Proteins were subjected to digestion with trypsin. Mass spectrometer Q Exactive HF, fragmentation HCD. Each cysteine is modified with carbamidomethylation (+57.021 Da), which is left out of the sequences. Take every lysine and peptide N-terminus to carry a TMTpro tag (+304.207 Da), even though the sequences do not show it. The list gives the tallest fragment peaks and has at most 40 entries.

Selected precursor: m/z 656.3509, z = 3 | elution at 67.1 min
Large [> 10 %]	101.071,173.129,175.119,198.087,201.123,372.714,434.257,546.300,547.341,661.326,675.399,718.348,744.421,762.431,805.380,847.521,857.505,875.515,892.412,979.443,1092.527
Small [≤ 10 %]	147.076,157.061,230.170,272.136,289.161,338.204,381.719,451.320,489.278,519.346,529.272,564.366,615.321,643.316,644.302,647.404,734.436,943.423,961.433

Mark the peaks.
mz,ion
175.119,y1
289.161,y2
489.278,y4
546.300,y5
661.326,y6
718.348,y7
805.380,y8
892.412,y9
979.443,y10
1092.527,y11
434.257,b1
547.341,b2
675.399,b3
762.431,b4
875.515,b5
272.136,y2-NH3
529.272,y5-NH3
643.316,y6-H2O
644.302,y6-NH3
961.433,y10-H2O
744.421,b4-H2O
857.505,b5-H2O
519.346,a2
647.404,a3
734.436,a4
847.521,a5
173.129,int SI-CO
201.123,int SI
101.071,immonium Q

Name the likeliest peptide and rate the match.
  ELQSIISSSGN[+0.9840]GSLNR	secure

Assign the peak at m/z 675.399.
The peak at m/z 675.399 is b3: the first 3 residues (ELQ), charge 1+.

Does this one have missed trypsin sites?
Missed sites: 0.